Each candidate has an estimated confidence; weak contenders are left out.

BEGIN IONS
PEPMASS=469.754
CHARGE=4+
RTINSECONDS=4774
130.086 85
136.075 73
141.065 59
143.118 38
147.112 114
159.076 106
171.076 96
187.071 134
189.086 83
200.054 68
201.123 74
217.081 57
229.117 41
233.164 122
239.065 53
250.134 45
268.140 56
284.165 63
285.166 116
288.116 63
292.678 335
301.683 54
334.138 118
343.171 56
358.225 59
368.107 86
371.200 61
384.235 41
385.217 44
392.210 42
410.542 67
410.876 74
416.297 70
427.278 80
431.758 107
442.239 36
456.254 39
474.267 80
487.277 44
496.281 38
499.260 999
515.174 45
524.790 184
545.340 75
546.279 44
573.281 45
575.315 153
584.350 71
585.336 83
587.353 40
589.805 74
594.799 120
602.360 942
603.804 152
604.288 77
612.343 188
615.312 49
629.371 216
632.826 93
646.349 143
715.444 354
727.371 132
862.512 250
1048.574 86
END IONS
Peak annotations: 147.112 y1, 416.297 y3, 545.340 y4, 602.360 y5, 301.683 y5^2+, 715.444 y6, 358.225 y6^2+, 862.512 y7, 431.758 y7^2+, 496.281 y8^2+, 1048.574 y9, 524.790 y9^2+, 575.315 y10^2+, 632.826 y11^2+, 285.166 b3, 384.235 b4, 499.260 b5, 250.134 b5^2+, 612.343 b6, 727.371 b7, 130.086 y1-NH3, 584.350 y5-H2O, 585.336 y5-NH3, 292.678 y5-H2O^2+, 487.277 y8-H2O^2+, 268.140 b3-NH3, 141.065 int. TG-H2O, 159.076 int. TG, 187.071 int. GE, 189.086 int. DT-CO, 201.123 int. DL-CO, 217.081 int. DT, 229.117 int. DL, 288.116 int. TGE, 334.138 int. GEF, 343.171 int. GER, 371.200 int. RVD, 442.239 int. ARVD, 456.254 int. IGER
Sequence: GARVDLDTGEFIGERIK [99%]
PTMs: none

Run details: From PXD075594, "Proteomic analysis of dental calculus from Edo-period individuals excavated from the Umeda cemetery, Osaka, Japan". Sample conditions: organism: Homo sapiens; material: dental calculus (archaeological). Peptides were generated by digestion with trypsin. Which instrument and fragmentation? Q Exactive Plus and HCD.